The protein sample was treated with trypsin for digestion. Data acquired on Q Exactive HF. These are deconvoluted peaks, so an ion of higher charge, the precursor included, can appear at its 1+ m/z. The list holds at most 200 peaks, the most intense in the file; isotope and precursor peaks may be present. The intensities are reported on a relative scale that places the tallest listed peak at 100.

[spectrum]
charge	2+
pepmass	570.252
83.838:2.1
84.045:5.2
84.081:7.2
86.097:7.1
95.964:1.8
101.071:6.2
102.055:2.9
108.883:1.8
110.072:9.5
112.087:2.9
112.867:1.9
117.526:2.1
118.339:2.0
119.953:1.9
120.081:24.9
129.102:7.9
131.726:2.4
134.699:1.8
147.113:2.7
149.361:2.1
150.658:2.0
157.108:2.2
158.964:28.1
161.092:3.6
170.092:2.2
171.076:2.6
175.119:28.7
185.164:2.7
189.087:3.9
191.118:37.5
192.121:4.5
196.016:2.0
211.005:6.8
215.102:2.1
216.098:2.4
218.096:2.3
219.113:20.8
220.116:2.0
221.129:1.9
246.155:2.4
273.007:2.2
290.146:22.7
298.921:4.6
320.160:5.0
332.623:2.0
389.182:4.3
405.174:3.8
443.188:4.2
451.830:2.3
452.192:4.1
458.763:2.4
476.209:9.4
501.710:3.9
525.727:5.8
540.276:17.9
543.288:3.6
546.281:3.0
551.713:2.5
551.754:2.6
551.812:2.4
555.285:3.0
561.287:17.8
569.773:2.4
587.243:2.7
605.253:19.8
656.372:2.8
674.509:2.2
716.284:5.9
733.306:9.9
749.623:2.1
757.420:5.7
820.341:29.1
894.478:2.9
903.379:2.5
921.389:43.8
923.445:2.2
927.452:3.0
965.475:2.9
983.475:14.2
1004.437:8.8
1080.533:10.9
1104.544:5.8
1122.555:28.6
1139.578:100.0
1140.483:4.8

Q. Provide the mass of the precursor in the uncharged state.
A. (m/z − 1.00728) × 2 = 1138.489 Da.

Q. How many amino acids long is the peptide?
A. 10 residues in total.

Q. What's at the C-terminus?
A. R, arginine.

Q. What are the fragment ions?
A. {"84.05": "imm E-H2O", "101.07": "imm Q", "102.06": "imm E", "112.09": "imm R-NH3", "120.08": "imm F", "157.11": "y1-H2O", "161.09": "int(TS-CO)", "171.08": "int(TS-H2O)", "175.12": "y1", "189.09": "int(TS)", "191.12": "a2", "192.12": "a2 isotope", "216.10": "int(SQ)", "219.11": "b2", "220.12": "b2 isotope", "290.15": "y2", "320.16": "b3", "389.18": "b4-H2O", "405.17": "y3", "452.19": "y8-H2O++", "476.21": "y4", "525.73": "y9-H2O++", "587.24": "y5-H2O", "605.25": "y5", "716.28": "y6-NH3", "733.31": "y6", "820.34": "y7", "903.38": "y8-H2O", "921.39": "y8"}

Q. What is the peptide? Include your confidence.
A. AFTSQEADDR 99%